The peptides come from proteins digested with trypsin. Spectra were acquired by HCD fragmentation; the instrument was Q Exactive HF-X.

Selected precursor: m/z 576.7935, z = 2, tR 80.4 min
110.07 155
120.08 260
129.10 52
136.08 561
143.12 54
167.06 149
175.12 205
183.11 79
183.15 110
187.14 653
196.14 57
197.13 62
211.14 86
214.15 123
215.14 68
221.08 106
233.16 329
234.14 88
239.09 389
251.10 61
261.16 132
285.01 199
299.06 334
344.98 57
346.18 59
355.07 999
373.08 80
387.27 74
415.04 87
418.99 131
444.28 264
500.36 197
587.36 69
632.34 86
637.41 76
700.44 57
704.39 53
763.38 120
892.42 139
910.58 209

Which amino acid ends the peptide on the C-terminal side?
The residue is lysine (K).

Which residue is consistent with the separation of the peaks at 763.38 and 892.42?
gap=129.04; residue=glutamate (E); residue mass=129.04

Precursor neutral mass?
Evaluating 2 × (m/z − 1.00728) gives 1151.572 Da.

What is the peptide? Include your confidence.
LFEMGMPISK, firm

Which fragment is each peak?
120.08 -> imm(F), 129.10 -> y1-H2O, 233.16 -> a2, 234.14 -> y2, 261.16 -> b2, 444.28 -> y4, 632.34 -> y6, 763.38 -> y7, 892.42 -> y8

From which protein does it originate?
Molecular chaperone (DnaJ superfamily) (A0A0F7SNK9), residues 300 to 309.

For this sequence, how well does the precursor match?
Using the theoretical m/z of 576.7932, one obtains an error of +0.5 ppm.

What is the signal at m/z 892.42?
The ion y8 accounts for m/z 892.42: the last 8 residues (EMGMPISK), charge 1+.

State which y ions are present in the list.
y2, y4, y6, y7 and y8.